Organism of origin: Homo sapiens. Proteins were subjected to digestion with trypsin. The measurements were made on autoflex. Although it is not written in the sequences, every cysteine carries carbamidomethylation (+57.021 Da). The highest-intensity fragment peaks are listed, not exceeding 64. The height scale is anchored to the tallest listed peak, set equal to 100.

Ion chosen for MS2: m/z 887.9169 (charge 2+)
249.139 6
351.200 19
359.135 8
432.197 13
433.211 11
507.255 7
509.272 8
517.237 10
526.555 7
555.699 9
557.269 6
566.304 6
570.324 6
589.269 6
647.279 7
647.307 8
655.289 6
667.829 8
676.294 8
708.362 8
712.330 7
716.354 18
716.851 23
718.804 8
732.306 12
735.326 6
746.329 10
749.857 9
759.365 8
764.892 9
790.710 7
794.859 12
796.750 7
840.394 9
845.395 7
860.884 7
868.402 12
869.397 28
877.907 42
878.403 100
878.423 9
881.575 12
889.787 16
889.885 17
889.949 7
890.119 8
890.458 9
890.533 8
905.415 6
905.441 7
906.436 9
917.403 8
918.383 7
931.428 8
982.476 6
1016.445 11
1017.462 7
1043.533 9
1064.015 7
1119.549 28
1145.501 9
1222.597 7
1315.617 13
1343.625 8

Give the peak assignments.
432.197 = y3 +PCR, 732.306 = y6 +QGD, 845.395 = y7 +L, 1016.445 = y9 +GN, 1145.501 = y10 +E, 1315.617 = y12 +GL, 794.859 = y14^2+ +CL, 517.237 = b5, 759.365 = b7 +LE, 1043.533 = b10 +GNL, 1343.625 = b13 +QGD

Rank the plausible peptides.
VSCLGLEGNLQGDPCR 99%

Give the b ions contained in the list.
b5, b7, b10 and b13.